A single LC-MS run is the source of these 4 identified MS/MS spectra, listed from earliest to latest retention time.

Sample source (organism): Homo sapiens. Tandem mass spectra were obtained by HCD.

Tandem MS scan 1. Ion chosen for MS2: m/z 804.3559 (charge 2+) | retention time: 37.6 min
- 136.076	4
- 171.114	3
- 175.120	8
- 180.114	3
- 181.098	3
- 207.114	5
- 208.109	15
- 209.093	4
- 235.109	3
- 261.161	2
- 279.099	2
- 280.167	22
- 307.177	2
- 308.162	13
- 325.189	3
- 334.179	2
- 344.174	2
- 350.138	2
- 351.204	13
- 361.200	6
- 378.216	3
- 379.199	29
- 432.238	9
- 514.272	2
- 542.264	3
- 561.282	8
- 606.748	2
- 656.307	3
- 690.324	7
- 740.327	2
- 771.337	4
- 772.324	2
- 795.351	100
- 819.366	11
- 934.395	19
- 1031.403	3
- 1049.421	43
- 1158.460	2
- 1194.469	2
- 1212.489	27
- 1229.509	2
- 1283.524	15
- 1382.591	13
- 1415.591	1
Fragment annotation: 175.120 (y_1 +R) | 361.200 (y_2 +W) | 432.238 (y_3 +A) | 561.282 (y_4 +E) | 690.324 (y_5 +E) | 819.366 (y_6 +E) | 934.395 (y_7 +D) | 1049.421 (y_8 +D) | 1212.489 (y_9 +Y) | 606.748 (y_9²⁺) | 1283.524 (y_10 +A) | 1382.591 (y_11 +V) | 740.327 (y_12²⁺ +P) | 325.189 (b_3 +QPV) | 344.174 (y_2-NH3) | 1031.403 (y_8-H2O) | 1194.469 (y_9-H2O) | 208.109 (b_2-H2O) | 209.093 (b_2-NH3) | 307.177 (b_3-H2O) | 308.162 (b_3-NH3) | 378.216 (b_4-H2O) | 379.199 (b_4-NH3) | 542.264 (b_5-NH3) | 656.307 (b_6-H2O) | 771.337 (b_7-H2O) | 772.324 (b_7-NH3) | 1158.460 (b_10-H2O) | 1229.509 (b_11-H2O) | 1415.591 (b_12-H2O) | 795.351 (p-H2O²⁺) | 171.114 (internal VA) | 207.114 (internal AY-CO) | 235.109 (internal AY) | 279.099 (internal YD) | 334.179 (internal VAY) | 350.138 (internal AYD) | 136.076 (Y immonium)
Interpretation: QPVAYDDEEEAWR, 99%
Mods: none
Explained intensity: 89%
Backbone bonds with an ion: 12 of 12

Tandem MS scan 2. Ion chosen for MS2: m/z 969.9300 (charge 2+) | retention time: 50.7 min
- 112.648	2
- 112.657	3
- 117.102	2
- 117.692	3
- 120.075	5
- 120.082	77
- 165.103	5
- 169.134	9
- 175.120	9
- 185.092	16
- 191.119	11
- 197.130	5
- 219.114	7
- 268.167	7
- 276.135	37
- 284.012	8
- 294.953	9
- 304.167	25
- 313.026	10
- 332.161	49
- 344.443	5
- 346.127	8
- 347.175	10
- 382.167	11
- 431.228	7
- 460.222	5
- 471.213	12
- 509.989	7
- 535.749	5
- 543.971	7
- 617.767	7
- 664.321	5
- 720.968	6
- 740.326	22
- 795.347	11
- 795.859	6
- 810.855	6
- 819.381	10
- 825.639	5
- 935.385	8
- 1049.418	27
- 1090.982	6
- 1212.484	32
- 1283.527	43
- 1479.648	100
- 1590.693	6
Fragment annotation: 175.120 (y_1 +R) | 1049.418 (y_8) | 1212.484 (y_9 +Y) | 1283.527 (y_10 +A) | 1479.648 (y_12 +PV) | 740.326 (y_12²⁺) | 185.092 (b_2 +[+42.0106]-AA) | 332.161 (b_3 +F) | 460.222 (b_4 +Q) | 1590.693 (y_13-NH3) | 795.347 (y_13-H2O²⁺) | 304.167 (a_3) | 169.134 (internal PV-CO) | 191.119 (internal AF-CO) | 197.130 (internal PV) | 219.114 (internal AF) | 268.167 (internal PVA) | 276.135 (internal FQ) | 347.175 (internal AFQ) | 431.228 (internal PVAY) | 120.082 (F immonium)
Interpretation: [+42.0106]-AAFQPVAYDDEEEAWR, 90%
Mods: acetylation on the N-terminus
Explained intensity: 76%
Backbone bonds with an ion: 7 of 15

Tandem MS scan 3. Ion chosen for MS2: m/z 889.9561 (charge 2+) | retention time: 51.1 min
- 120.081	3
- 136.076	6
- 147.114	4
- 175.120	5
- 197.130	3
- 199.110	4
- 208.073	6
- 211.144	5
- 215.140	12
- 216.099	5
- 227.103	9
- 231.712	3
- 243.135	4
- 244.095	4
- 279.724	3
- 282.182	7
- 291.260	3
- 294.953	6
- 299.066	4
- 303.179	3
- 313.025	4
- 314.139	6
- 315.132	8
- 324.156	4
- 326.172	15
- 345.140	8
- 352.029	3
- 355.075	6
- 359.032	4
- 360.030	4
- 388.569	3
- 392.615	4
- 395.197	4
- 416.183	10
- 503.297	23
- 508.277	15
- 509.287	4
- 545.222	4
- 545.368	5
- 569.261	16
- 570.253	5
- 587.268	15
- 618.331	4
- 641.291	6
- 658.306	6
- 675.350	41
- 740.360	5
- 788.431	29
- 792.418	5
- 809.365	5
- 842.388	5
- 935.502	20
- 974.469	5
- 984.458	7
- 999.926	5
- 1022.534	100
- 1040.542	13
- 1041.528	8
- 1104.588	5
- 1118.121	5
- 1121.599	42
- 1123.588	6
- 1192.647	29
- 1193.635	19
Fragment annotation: 175.120 (y_1 +R) | 303.179 (y_2 +Q) | 503.297 (y_4 +SL) | 618.331 (y_5 +D) | 675.350 (y_6 +G) | 788.431 (y_7 +L) | 935.502 (y_8 +F) | 1022.534 (y_9 +S) | 1121.599 (y_10 +V) | 1192.647 (y_11 +A) | 243.135 (b_2 +EI) | 587.268 (b_5 +TNE) | 658.306 (b_6 +A) | 1104.588 (y_10-NH3) | 326.172 (b_3-H2O) | 569.261 (b_5-H2O) | 570.253 (b_5-NH3) | 641.291 (b_6-NH3) | 740.360 (b_7-NH3) | 974.469 (b_9-NH3) | 215.140 (a_2) | 216.099 (internal TN) | 244.095 (internal NE) | 315.132 (internal NEA) | 345.140 (internal TNE) | 416.183 (internal TNEA) | 120.081 (F immonium)
Interpretation: EITNEAVSFLGDSLQR, 99%
Mods: none
Explained intensity: 67%
Backbone bonds with an ion: 11 of 15

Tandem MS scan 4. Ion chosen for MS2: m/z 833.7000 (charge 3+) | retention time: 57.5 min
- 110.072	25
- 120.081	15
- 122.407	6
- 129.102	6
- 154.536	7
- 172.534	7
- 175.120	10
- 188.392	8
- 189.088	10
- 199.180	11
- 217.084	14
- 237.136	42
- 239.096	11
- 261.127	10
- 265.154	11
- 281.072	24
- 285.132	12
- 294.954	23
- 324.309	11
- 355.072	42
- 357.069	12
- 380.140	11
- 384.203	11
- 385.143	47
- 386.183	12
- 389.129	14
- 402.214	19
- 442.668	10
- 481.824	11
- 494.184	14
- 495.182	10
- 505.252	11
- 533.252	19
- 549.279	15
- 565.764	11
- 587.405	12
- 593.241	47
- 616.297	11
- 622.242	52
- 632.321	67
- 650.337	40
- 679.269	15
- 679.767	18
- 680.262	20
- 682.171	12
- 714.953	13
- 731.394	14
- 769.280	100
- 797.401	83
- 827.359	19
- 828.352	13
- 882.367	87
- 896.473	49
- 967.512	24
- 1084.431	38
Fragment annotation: 265.154 (y_2 +VF) | 402.214 (y_3 +H) | 549.279 (y_4 +F) | 650.337 (y_5 +T) | 797.401 (y_6 +F) | 896.473 (y_7 +V) | 967.512 (y_8 +A) | 679.767 (b_12²⁺) | 384.203 (y_3-H2O) | 632.321 (y_5-H2O) | 494.184 (b_4-NH3) | 622.242 (b_5-NH3) | 386.183 (internal TFH) | 389.129 (internal DTDG) | 533.252 (internal FTFH) | 110.072 (H immonium) | 120.081 (F immonium)
Interpretation: C[+57.0215]HVNQMLSDTDGSSAVFTFHVF, 90%
Mods: carbamidomethylation on C1
Explained intensity: 38%
Backbone bonds with an ion: 8 of 21